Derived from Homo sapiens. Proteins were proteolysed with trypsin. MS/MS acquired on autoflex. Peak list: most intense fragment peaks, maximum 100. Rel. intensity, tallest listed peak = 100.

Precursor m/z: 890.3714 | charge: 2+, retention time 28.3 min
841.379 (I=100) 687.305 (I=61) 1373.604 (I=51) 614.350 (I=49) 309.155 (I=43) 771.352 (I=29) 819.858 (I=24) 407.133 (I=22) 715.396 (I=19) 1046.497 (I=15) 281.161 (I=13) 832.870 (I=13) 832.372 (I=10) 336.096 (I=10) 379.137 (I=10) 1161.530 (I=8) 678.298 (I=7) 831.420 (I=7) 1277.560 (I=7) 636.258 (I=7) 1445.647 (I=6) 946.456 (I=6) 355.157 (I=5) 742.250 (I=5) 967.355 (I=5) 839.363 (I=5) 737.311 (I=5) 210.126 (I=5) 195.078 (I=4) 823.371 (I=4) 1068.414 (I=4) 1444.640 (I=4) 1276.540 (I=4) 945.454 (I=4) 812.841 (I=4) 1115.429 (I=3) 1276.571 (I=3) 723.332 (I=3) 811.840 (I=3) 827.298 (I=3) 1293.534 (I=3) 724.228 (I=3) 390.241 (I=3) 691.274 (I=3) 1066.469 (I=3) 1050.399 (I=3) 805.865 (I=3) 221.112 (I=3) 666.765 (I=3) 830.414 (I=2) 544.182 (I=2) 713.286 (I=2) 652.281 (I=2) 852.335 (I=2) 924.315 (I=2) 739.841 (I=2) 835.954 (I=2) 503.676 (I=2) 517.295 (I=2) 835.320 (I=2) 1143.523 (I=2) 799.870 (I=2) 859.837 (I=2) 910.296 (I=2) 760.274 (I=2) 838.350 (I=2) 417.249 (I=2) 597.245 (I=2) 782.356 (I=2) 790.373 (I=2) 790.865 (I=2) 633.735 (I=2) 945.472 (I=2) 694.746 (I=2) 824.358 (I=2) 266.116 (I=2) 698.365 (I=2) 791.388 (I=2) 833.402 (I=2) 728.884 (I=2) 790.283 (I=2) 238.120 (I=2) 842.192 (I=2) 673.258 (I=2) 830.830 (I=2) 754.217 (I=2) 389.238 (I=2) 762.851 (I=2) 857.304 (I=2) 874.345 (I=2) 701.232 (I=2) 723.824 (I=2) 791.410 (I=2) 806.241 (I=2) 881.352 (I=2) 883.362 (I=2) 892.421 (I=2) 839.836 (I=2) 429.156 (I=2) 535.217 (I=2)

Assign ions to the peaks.
b3-H3PO4: 238.120
b4-H3PO4: 309.155
b3: 336.096
a4: 379.137
y3: 389.238
b4: 407.133
y4: 517.295
y5: 614.350
b7-H3PO4: 636.258
y12-H2O 2+: 678.298
y12 2+: 687.305
y6-NH3: 698.365
y6: 715.396
b8-H3PO4: 737.311
y14 2+: 771.352
y15-H3PO4 2+: 805.865
y7: 830.414
precursor-H3PO4 2+: 841.379
b9-H3PO4: 852.335
precursor-H2O 2+: 881.352
y8: 945.454
b10-H3PO4: 967.355
y9: 1046.497
b11-H3PO4: 1068.414
y10-H2O: 1143.523
y10: 1161.530
y11: 1276.540
b13-H3PO4: 1293.534
y12: 1373.604
y13: 1444.640
y13 13C: 1445.647

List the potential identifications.
AS(+79.97)PAPDDTDDTPQELK
Estimated probability: 0.99
Competing matches: none

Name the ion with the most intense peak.
m/z 841.379 corresponds to precursor-H3PO4 2+, i.e. the whole peptide after loss of phosphoric acid.

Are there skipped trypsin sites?
None.

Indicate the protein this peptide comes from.
Interactor protein for cytohesin exchange factors 1 (IPCEF1, Q8WWN9), residues 410 to 425; it is shared, with other genes numbering 1.

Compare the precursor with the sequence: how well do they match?
The calculated m/z comes out at 890.3697, for an error of +2.0 ppm.